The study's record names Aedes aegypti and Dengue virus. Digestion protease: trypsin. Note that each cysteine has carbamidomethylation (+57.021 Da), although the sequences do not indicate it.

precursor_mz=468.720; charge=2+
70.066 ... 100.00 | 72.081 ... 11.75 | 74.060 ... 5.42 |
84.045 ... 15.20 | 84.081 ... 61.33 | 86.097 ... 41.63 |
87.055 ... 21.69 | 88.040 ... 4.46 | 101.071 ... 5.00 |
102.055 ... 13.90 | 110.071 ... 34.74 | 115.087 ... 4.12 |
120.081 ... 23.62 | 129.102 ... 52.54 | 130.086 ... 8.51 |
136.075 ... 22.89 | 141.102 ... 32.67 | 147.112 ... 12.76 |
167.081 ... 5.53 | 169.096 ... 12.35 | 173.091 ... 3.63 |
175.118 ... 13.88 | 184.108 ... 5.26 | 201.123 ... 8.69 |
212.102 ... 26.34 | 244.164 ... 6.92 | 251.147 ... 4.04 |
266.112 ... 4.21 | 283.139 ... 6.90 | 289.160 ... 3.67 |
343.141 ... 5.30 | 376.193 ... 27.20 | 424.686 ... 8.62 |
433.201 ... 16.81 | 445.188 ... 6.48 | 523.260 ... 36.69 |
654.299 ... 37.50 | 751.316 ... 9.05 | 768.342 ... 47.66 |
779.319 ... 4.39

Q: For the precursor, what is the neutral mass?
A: M = (m/z − 1.00728) × 2 = 935.425 Da.

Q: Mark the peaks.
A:
  175.118 y1 +R
  289.160 y2 +N
  376.193 y3 +S
  523.260 y4 +F
  654.299 y5 +M
  768.342 y6 +N
  433.201 y7^2 +P
  169.096 b2 +AP
  283.139 b3 +N
  751.316 y6-NH3
  424.686 y7-NH3^2
  266.112 b3-NH3
  141.102 a2
  184.108 internal PN-CO
  212.102 internal PN
  343.141 internal PNM
  70.066 immonium P
  87.055 immonium N
  120.081 immonium F

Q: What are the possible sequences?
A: APNMFSNR, probability 0.99

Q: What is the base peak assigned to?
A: The peak at m/z 70.066 belongs to immonium P, i.e. the immonium ion of proline.

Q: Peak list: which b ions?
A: b2 and b3.